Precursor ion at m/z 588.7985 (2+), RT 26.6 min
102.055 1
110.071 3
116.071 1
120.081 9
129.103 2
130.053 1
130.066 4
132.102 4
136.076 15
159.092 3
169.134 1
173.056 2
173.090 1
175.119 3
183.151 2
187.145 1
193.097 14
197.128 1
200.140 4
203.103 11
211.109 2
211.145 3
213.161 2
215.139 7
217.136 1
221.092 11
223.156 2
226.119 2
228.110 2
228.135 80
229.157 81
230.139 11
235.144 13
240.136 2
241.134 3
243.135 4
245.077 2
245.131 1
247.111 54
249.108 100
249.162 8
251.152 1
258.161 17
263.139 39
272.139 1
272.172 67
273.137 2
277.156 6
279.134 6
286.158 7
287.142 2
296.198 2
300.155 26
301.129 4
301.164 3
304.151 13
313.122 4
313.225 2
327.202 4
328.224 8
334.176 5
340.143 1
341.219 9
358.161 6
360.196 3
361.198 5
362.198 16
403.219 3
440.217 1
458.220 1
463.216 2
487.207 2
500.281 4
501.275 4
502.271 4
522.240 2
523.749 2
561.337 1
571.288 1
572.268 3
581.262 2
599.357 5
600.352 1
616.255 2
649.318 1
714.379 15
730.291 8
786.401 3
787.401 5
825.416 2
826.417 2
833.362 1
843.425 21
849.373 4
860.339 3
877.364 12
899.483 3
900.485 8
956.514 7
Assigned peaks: y1 (175.119), y2 (272.172), y4 (500.281), y5 (599.357), y6 (714.379), y7 (843.425), y8 (956.514), b2 (221.092), b3 (334.176), b4 (463.216), y7-18 (825.416), a2 (193.097), immonium E (102.055), immonium Y (136.076), y7-18 13C (826.417)
Likeliest peptide: GYIEDVIDPR - 0.99
Modifications: none; Calculated mass: 1175.5823 Da; Mass error: +0.2 ppm; Matched intensity: 20%; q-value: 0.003; Precursor neutral mass: 1175.582 Da; Residues the ladder does not order: G1-Y2, I7-D8

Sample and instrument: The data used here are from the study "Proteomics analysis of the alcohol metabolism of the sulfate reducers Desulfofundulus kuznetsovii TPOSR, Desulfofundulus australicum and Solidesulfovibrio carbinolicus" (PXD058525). Experimental condition: organism: Desulfofundulus kuznetsovii; strain: TPOSR; material: cells; genotype: wild type; treatment: electron donor: butanol; dose: 5 mM; medium: sulfate basal medium with cobalt and vitamin B12; time: mid-exponential phase; setting: 55 °C. Digested with trypsin. The mass spectrometer used was Orbitrap Exploris 480, with HCD as the fragmentation method.